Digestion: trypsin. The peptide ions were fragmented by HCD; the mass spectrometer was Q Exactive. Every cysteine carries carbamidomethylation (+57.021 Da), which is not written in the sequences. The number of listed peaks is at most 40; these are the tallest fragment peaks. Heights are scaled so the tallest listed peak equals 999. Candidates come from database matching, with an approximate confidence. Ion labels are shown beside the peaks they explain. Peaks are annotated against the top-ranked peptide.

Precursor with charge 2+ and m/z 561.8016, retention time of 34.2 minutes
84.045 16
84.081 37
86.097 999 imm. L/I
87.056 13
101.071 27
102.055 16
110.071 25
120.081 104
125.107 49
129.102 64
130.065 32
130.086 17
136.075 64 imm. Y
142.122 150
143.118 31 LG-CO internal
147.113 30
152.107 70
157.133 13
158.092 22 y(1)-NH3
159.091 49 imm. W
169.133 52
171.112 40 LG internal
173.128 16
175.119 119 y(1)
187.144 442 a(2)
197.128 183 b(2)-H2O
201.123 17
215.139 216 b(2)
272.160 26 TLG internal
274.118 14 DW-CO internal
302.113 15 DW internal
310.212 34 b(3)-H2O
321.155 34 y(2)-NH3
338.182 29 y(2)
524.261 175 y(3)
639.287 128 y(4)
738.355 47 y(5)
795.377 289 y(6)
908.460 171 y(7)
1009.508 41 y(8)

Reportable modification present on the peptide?
Modifications to report: none.

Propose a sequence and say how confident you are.
LTLGVDWYR (prob. 99%)